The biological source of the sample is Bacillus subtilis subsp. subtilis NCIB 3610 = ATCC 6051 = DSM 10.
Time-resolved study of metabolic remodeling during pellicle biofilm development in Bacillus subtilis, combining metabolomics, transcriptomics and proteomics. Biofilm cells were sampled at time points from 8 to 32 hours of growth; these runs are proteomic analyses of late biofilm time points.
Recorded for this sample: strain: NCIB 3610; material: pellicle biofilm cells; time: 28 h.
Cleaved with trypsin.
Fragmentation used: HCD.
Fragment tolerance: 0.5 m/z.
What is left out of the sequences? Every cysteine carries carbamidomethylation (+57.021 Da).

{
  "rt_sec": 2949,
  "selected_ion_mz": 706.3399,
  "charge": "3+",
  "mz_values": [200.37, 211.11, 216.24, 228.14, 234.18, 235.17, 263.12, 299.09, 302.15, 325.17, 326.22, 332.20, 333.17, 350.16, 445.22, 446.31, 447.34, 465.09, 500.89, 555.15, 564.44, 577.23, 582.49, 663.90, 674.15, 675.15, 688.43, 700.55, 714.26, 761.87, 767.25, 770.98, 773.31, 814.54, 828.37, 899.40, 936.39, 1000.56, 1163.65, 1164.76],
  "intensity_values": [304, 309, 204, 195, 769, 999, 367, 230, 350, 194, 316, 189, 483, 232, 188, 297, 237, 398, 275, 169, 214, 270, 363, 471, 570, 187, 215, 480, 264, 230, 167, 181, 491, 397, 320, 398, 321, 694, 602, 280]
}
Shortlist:
* QVDFSDVYYTANHMIVSK | 0.99
Modified residues: none; Calculated mass: 2115.9935 Da; Error: +2.0 ppm; Explained intensity: 67%; Cleavages seen: 10 of 17; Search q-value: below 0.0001; Protein match: Arginine-binding extracellular protein ArtP (artP, P54535); Protein's organism: Bacillus subtilis; Precursor neutral mass: 2115.998 Da
Fragment matches:
* 234.18 = y2
* 333.17 = y3
* 446.31 = y4
* 714.26 = y6
* 828.37 = y7
* 899.40 = y8
* 1000.56 = y9
* 500.89 = y9++
* 1163.65 = y10
* 582.49 = y10++
* 814.54 = y14++
* 228.14 = b2
* 216.24 = y2-H2O
* 211.11 = b2-NH3
* 325.17 = b3-H2O
* 674.15 = b6-H2O
* 773.31 = b7-H2O
* 577.23 = y5 or b5
* 663.90 = y11++ or y17+++
* 761.87 = b13-H2O++ or y13-H2O++
* 770.98 = b13++ or y13++
* 936.39 = b8-H2O or y16-H2O++
* 700.55 = precursor-H2O+++
* 675.15 = b6-H2O iso1
* 1164.76 = y10 iso1